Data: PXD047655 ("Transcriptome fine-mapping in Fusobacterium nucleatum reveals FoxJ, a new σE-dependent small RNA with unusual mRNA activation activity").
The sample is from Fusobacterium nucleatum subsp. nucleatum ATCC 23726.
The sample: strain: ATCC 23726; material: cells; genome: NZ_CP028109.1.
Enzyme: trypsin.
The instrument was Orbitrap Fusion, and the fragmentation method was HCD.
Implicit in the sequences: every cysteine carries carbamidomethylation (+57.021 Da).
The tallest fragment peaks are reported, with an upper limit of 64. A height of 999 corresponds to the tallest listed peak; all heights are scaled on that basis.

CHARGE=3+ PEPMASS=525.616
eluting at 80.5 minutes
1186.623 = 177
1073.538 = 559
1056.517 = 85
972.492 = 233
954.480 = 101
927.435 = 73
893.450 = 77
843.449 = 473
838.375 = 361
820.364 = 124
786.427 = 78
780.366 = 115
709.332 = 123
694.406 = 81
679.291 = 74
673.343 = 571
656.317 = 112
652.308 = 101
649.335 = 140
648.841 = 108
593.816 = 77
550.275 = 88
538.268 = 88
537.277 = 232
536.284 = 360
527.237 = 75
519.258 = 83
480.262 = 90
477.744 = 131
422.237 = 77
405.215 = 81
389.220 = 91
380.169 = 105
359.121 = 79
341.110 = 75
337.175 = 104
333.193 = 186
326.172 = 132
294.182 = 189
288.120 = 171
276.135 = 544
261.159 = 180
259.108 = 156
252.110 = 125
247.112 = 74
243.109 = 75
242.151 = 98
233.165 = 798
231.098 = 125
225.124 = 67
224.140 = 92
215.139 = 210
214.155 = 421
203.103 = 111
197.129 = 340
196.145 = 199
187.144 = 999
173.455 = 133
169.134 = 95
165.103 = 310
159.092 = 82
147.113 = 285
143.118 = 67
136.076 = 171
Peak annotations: 147.11 = y1, 187.14 = internal-IT-CO, 197.13 = internal-IT-H2O, 203.10 = internal-TE-CO, 214.16 = internal-QI-CO, 215.14 = internal-IT, 231.10 = internal-TE, 233.17 = a2, 242.15 = internal-QI, 243.11 = internal-NQ, 252.11 = internal-HN, 261.16 = b2, 276.14 = internal-FQ, 288.12 = internal-TEG, 294.18 = y2, 337.18 = y5 2+, 380.17 = internal-HNQ, 389.22 = b3, 405.22 = y3-NH3, 422.24 = y3, 477.74 = y8-H2O 2+, 519.26 = y4-NH3, 527.24 = internal-HNQF, 536.28 = y4, 537.28 = y9 2+, 593.82 = y10 2+, 648.84 = y11-H2O 2+, 649.34 = y11-NH3 2+, 656.32 = y5-NH3, 673.34 = y5, 786.43 = y6, 843.45 = y7, 954.48 = y8-H2O, 972.49 = y8, 1056.52 = y9-NH3, 1073.54 = y9, 1186.62 = y10
Call: IFQITEGIHNQFK
Assignment confidence: very strong, 99%
PTMs: none; Elemental formula: C73H111N19O20; Theoretical neutral mass: 1573.8253 Da; Matched intensity: 72%; Cleavages seen: 11 of 12; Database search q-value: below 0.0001; Source protein: Alpha-1,4 glucan phosphorylase (glgP, D5RDL7); Order taken from the database: I1-F2